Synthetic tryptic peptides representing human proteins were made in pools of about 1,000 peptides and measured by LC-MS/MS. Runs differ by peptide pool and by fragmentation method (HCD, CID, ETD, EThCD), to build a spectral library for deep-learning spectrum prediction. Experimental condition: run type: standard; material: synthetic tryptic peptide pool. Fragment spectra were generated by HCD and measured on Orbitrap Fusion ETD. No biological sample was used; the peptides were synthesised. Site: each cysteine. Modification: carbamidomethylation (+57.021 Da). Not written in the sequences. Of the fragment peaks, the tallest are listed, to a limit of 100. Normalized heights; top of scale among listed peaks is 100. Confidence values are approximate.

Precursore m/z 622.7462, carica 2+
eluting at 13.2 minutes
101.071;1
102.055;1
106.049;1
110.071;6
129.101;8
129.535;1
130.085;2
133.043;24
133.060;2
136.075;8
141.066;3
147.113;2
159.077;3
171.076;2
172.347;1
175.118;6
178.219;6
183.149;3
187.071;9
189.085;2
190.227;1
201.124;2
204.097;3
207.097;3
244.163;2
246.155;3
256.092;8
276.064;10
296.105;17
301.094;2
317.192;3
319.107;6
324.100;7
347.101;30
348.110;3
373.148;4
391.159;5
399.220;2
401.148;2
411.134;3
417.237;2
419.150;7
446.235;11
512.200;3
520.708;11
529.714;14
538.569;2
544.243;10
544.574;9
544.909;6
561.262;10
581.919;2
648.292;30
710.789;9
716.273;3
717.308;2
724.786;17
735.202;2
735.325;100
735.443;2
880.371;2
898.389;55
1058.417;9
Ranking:
- DACYSSDEAAR | confident
Modified residues: only the fixed ones
Elemental formula: C48H73N15O22S
Calculated mass: 1243.4775 Da
Error: +0.3 ppm
Intensity explained: 70%
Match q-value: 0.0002
Observed mass: 1243.478 Da
Assignments:
102.055 imm(E)
133.043 imm(C(cam))
136.075 imm(Y)
159.077 a2
175.118 y1
187.071 b2
246.155 y2
296.105 internal CY-CO
317.192 y3
319.107 a3
324.100 internal CY
347.101 b3
348.110 b3 13C
411.134 internal CYS
446.235 y4
520.708 y9-H2O 2+
529.714 y9 2+
561.262 y5
648.292 y6
717.308 y7-H2O
735.325 y7
880.371 y8-H2O
898.389 y8
1058.417 y9